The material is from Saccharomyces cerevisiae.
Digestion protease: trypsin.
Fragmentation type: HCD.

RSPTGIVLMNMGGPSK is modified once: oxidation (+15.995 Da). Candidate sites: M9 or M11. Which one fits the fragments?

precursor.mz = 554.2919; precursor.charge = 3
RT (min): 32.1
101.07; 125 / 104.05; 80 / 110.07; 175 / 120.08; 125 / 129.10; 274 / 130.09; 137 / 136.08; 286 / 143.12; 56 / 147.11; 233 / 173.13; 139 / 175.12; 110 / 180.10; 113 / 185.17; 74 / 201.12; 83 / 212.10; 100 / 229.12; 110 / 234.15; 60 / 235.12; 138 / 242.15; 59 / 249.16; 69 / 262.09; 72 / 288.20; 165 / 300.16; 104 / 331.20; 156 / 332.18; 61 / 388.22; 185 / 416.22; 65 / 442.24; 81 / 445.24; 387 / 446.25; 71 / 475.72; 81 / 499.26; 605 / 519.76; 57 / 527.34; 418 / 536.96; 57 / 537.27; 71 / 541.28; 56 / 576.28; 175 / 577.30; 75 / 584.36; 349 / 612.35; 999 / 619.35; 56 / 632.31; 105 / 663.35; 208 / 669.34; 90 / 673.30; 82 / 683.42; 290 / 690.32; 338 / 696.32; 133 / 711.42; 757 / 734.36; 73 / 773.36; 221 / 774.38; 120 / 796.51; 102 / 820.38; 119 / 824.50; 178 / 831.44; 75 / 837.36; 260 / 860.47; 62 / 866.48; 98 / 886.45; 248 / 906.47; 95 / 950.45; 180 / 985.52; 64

The signal assigned to y6 at 576.28 and y7 at 690.32 is compatible with M9 and not with M11. M9 carries the modification: RSPTGIVLM[Oxidation]NMGGPSK.

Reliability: high
Fragment matches: 104.05 is imm. M; 129.10 is y1-H2O; 130.09 is y1-NH3; 147.11 is y1; 212.10 is int(GGP); 234.15 is y2; 262.09 is int(M[Oxidation]N); 331.20 is y3; 388.22 is y4; 442.24 is b4; 445.24 is y5; 475.72 is y9++; 499.26 is b5; 576.28 is y6; 584.36 is a6; 612.35 is b6; 673.30 is y7-NH3; 683.42 is a7; 690.32 is y7; 711.42 is b7; 773.36 is y8-CH4SO; 796.51 is a8; 824.50 is b8; 837.36 is y8; 886.45 is y9-CH4SO; 950.45 is y9; 985.52 is y10-CH4SO